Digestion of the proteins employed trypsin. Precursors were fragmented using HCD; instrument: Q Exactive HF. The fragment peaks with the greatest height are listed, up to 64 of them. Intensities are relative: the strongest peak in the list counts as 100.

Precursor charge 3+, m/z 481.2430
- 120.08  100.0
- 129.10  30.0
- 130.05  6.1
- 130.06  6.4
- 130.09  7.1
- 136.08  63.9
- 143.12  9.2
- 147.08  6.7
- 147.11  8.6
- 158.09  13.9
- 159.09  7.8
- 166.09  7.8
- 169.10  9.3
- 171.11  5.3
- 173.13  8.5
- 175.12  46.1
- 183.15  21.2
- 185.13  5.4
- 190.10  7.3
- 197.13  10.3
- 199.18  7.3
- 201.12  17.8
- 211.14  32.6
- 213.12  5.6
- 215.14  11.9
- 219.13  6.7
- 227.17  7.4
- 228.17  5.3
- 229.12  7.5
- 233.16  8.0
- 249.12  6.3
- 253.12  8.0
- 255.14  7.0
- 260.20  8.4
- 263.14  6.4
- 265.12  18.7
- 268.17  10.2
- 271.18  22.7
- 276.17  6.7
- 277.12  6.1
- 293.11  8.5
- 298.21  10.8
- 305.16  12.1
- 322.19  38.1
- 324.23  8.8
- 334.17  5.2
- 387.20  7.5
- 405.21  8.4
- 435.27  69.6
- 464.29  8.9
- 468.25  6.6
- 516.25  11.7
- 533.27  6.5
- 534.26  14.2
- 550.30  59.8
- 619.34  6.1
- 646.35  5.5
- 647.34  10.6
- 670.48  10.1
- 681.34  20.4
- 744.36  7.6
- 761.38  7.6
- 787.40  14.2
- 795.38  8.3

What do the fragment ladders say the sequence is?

Precursor: m/z 481.2430; charge: 3+; neutral mass: 1440.707 Da.

y ladder, read from the C-terminal end, beginning with water plus a proton (19.018):
y1 175.12: +156.10 = R
y2 322.19: +147.07 = F
y3 435.27: +113.08 = L/I
y4 550.30: +115.03 = D
y5 681.34: +131.04 = M
y6 795.38: +114.04 = N
From the last y ion to the whole peptide (MH+): 646.33 = residues not identified by this step

b series | from N-terminus | start H+ (1.007):
b2 276.17: +275.16 = a gap that may be F + K (this step gives no order)
b3 405.21: +129.04 = E
b4 534.26: +129.05 = E
b5 647.34: +113.08 = L/I
b6 761.38: +114.04 = N

Partial sequence: [gap 275.16]EELNMDLFR. Mass does not tell L from I, so L stands for either.

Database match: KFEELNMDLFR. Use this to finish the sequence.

The gap of 275.16 is KF, calculated 275.163.
Its calculated mass is 1440.707 Da, and the precursor gives 1440.707.

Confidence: 0.99
Identified fragments: 120.08 = immonium F, 158.09 = y1-17, 175.12 = y1, 201.12 = DL-28 internal, 229.12 = DL internal, 249.12 = FE-28 internal, 276.17 = b2, 277.12 = FE internal, 305.16 = y2-17, 322.19 = y2, 387.20 = b3-18, 405.21 = b3, 435.27 = y3, 516.25 = b4-18, 533.27 = y4-17, 534.26 = b4, 550.30 = y4, 619.34 = a5, 647.34 = b5, 681.34 = y5, 744.36 = b6-17, 761.38 = b6, 795.38 = y6